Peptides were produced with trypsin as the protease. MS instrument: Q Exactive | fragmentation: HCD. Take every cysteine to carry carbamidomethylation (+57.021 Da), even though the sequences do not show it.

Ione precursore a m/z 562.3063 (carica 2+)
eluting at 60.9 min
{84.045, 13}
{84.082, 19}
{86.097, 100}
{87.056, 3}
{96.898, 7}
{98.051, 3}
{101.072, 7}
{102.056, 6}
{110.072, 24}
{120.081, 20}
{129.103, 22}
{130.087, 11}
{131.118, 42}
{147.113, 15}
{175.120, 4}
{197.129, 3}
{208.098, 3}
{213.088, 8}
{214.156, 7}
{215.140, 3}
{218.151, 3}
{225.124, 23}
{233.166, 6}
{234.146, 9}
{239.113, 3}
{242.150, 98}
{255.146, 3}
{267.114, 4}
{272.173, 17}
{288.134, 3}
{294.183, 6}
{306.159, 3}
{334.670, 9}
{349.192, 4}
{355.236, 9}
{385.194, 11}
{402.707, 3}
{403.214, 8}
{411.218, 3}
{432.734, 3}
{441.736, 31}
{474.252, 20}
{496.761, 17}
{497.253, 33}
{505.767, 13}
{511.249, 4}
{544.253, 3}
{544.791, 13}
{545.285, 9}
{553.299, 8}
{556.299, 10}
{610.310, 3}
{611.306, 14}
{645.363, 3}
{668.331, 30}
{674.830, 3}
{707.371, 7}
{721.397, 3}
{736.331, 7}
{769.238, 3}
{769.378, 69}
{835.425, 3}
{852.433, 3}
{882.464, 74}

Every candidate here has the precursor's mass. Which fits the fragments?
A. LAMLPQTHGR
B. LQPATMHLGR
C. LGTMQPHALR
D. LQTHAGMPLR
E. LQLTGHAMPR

Best fit: E
Matched b and y ion counts: 2 for A, 5 for B, 3 for C, 5 for D and 17 for E.

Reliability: 99%
Peak annotations: 84.045 = Imm-Q-17 | 86.097 = Imm-L/I | 101.072 = Imm-Q | 110.072 = Imm-H | 175.120 = y1 | 197.129 = int LT-18 | 214.156 = a2 | 215.140 = int LT | 225.124 = b2-17 | 242.150 = b2 | 255.146 = y2-17 | 272.173 = y2 | 306.159 = y5^2+ | 334.670 = y6^2+ | 355.236 = b3 | 385.194 = y7^2+ | 403.214 = y3 | 432.734 = y8-18^2+ | 441.736 = y8^2+ | 474.252 = y4 | 496.761 = y9-18^2+ | 497.253 = y9-17^2+ | 505.767 = y9^2+ | 553.299 = precursor-18^2+ | 611.306 = y5 | 668.331 = y6 | 721.397 = b7 | 769.378 = y7 | 835.425 = b8-17 | 852.433 = b8 | 882.464 = y8